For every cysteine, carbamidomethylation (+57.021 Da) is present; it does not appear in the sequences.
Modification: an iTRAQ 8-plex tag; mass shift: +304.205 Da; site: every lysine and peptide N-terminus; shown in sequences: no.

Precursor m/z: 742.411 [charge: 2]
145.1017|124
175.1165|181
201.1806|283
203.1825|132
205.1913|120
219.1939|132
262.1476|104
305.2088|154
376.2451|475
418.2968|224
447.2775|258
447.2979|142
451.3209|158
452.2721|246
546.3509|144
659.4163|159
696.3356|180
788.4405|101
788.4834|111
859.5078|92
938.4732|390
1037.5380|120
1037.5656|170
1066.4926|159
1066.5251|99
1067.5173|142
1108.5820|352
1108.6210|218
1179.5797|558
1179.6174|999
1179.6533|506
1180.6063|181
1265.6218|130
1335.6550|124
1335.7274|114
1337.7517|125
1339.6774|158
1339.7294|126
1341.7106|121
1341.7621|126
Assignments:
y1 +R 175.1165
y6 696.3356
y8 +LE 938.4732
y9 +V 1037.5380
y10 +A 1108.5820
b1 +A 376.2451
b2 +A 447.2775
b3 +V 546.3509
b5 +LE 788.4834
b6 +A 859.5078
cleaved tag 305.2088
Likeliest peptide: AAVLEAMTAFR (99%)
Chemical formula: C59[13C]7H110N17[15N]O18S | Monoisotopic mass: 1482.8171 Da | Intensity explained: 29% | Cleavages seen: 6 of 10 | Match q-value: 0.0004 | Taxon: Felis catus | Measured neutral mass: 1482.807 Da | Order not shown by the fragments: L4-E5, M7-F10

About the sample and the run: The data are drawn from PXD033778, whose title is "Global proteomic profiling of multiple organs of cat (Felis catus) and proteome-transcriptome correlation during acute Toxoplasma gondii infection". The sample was taken from Felis catus. Experimental condition: time: 7 days post-infection. Digestion of the proteins employed trypsin. These spectra were measured on TripleTOF 5600.